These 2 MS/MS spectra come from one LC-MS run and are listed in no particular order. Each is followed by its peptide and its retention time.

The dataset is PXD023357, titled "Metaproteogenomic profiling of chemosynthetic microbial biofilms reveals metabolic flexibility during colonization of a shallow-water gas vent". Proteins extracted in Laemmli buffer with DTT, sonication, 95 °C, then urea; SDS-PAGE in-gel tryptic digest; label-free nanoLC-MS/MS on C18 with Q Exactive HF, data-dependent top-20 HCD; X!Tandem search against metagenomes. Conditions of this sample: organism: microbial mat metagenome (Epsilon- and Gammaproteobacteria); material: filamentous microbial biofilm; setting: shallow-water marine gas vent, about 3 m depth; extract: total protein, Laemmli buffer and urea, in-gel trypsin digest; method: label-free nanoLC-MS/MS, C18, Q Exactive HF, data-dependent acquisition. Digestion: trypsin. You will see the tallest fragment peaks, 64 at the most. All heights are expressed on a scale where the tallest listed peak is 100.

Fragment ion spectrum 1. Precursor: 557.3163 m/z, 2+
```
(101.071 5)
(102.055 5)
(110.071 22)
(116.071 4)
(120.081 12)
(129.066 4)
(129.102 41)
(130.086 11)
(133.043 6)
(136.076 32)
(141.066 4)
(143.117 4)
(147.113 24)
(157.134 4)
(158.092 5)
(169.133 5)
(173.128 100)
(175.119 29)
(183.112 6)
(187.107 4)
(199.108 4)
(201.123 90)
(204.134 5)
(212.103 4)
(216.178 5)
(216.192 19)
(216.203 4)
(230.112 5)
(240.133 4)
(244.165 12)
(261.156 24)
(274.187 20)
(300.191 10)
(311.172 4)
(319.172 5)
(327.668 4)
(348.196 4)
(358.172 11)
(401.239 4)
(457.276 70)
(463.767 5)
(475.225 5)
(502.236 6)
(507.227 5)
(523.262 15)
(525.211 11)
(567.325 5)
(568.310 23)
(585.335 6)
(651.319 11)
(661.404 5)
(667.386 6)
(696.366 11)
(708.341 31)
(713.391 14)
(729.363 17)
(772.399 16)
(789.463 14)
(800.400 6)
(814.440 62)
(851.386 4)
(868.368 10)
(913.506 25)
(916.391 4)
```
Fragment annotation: y1 +K = 147.113; y2 +G = 204.134; y3 +G = 261.156; y5 +PV = 457.276; y6 +Q = 585.335; y7 +Q = 713.391; y8 +T = 814.440; y9 +V = 913.506; b2 +SL = 201.123; b3 +V = 300.191; b4 +T = 401.239; y1-H2O = 129.102; y1-NH3 = 130.086; y2-NH3 = 187.107; y6-NH3 = 568.310; y7-NH3 = 696.366; b2-H2O = 183.112; a2 = 173.128; internal TQ-H2O = 212.103; internal TQ = 230.112; internal PVGG = 311.172; internal TQQ = 358.172; imm(Q) = 101.071
Proposed sequence: SLVTQQPVGGK (very high)
RT (min): 51.7

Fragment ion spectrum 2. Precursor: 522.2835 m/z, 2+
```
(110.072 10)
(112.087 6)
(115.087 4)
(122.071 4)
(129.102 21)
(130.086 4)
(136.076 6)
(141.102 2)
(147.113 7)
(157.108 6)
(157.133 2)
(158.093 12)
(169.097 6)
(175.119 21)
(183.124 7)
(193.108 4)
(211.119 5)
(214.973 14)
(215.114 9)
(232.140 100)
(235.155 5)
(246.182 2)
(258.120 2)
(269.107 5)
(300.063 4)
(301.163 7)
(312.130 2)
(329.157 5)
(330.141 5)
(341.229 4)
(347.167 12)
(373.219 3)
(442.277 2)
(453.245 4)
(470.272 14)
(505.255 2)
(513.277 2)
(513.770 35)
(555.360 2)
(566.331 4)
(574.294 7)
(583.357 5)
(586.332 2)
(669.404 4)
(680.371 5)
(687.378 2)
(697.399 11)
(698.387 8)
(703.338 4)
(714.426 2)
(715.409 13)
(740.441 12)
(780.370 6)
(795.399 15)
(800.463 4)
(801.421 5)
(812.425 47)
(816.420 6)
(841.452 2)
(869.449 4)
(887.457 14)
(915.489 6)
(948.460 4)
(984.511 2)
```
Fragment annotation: y1 +R = 175.119; y2 +G = 232.140; y3 +N(deam) = 347.167; y5 +LN = 574.294; y6 +E = 703.338; y7 +I = 816.420; y8 +A = 887.457; b3 +RAI = 341.229; b4 +E = 470.272; b5 +L = 583.357; b6 +N = 697.399; b7 +N(deam) = 812.425; b8 +G = 869.449; y1-H2O = 157.108; y1-NH3 = 158.093; y2-NH3 = 215.114; y3-H2O = 329.157; y3-NH3 = 330.141; b2-NH3 = 211.119; b4-NH3 = 453.245; b5-NH3 = 566.331; b6-NH3 = 680.371; b7-NH3 = 795.399; a4 = 442.277; a5 = 555.360; a6 = 669.404; a8 = 841.452; precursor-H2O(2+) = 513.277; precursor-NH3(2+) = 513.770; imm(R-NH3) = 112.087
Proposed sequence: RAIELNN(deam)GR (very high)
RT (min): 41.7